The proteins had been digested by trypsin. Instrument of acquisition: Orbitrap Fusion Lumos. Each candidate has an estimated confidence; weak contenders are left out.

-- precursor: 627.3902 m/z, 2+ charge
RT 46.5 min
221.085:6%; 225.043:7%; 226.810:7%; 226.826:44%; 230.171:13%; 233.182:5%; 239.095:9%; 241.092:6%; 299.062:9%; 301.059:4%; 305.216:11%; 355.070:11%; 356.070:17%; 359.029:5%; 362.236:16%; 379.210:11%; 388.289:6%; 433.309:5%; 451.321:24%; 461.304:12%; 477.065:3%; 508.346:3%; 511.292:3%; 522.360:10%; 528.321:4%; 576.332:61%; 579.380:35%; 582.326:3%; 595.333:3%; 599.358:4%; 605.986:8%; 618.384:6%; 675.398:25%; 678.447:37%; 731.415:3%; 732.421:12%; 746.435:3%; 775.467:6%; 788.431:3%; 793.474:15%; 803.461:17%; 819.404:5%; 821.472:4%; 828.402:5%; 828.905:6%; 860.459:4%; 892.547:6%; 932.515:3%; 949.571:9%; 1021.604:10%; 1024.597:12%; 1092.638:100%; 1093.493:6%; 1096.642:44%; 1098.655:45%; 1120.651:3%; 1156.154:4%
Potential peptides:
  [TMTpro]-GVDVGAK[TMTpro] (99%)
Mods: a TMTpro tag on the N-terminus and a TMTpro tag on K7
Molecular formula: C43[13C]14H98N10[15N]4O16
Mass error: +1.8 ppm
Matched intensity: 39%
Bond coverage: 6 of 6
Labelled peaks:
305.216  intact tag
362.236  b1
433.309  a2
451.321  y1
461.304  b2
522.360  y2
576.332  b3
579.380  y3
618.384  prec-H2O 2+
675.398  b4
678.447  y4
732.421  b5
775.467  y5-H2O
793.474  y5
803.461  b6
892.547  y6